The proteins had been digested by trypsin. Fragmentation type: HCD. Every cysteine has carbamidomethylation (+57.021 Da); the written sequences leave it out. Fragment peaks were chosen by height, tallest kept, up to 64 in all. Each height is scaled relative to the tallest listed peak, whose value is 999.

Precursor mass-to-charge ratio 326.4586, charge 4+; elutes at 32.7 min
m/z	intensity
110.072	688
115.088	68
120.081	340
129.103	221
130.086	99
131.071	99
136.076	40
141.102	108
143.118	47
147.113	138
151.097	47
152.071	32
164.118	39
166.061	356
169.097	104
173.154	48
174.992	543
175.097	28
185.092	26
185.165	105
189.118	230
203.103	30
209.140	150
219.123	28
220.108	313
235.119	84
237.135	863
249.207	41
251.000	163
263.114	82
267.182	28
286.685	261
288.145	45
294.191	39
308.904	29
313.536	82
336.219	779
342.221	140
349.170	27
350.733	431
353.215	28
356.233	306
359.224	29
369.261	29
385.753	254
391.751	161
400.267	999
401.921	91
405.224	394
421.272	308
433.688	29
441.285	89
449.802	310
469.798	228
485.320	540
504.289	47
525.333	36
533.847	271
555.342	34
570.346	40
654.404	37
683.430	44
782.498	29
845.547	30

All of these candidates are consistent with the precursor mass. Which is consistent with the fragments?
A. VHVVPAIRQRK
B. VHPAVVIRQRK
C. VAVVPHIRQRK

Choose B, VHPAVVIRQRK.

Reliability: near certain, 99%
Annotated peaks: y(6)^2+ 400.27 | b(2) 237.14 | imm. H 110.07 | y(8)^2+ 485.32 | y(5)^2+ 350.73 | b(4) 405.22 | y(7)^2+ 449.80 | y(9)^3+ 356.23 | y(9)^2+ 533.85 | y(1)-H2O 129.10 | y(6)-NH3^2+ 391.75 | a(2) 209.14 | y(5)-NH3^2+ 342.22 | y(1) 147.11 | internal PA-CO 141.10 | internal PA 169.10 | y(1)-NH3 130.09 | y(10)^3+ 401.92 | y(7)-NH3^2+ 441.29 | internal HP 235.12 | b(5) 504.29 | y(5)-NH3 683.43 | y(4)-NH3 570.35 | y(4)^2+ 294.19 | y(9)-NH3^2+ 525.33 | y(6)-NH3 782.50 | internal VIR 369.26 | b(2)-H2O 219.12 | y(6)^3+ 267.18